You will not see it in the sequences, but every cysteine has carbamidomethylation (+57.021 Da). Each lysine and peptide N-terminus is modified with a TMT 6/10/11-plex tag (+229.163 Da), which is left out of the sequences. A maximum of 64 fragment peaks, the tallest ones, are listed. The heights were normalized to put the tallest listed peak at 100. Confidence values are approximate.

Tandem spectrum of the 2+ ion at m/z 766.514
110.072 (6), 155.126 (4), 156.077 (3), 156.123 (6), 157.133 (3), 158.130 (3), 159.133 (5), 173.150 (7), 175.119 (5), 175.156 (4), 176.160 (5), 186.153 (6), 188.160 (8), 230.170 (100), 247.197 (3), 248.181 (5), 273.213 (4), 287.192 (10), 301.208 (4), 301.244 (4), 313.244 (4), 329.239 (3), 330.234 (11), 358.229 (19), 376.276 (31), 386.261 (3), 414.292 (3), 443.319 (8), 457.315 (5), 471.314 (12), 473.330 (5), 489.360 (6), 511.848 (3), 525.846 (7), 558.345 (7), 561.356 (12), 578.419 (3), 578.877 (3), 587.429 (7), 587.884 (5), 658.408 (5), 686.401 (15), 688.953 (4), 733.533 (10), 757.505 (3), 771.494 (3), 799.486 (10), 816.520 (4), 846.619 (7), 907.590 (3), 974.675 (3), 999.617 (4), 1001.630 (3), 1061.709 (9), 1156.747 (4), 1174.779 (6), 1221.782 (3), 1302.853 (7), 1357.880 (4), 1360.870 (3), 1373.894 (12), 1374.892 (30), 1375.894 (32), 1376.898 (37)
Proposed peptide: GALSQLKK - 99%
Elemental formula: C61[13C]12H129N14[15N]3O17
Bond coverage: 7 of 7
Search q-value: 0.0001
Protein match: Keratocan (Kera, O35367)
Matched peaks: 230.17 tag ion, 287.19 b1, 330.23 a2, 358.23 b2, 376.28 y1, 443.32 a3, 471.31 b3, 558.35 b4, 578.88 b7++, 658.41 a5, 686.40 b5, 733.53 y2, 757.51 p-H2O++, 771.49 a6, 799.49 b6, 846.62 y3, 974.68 y4, 1061.71 y5, 1156.75 b7

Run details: Sample from Mus musculus. Conditions of this sample: material: skeletal muscle. Proteins were cut into peptides with trypsin. Mass spectrometer used: Q Exactive HF.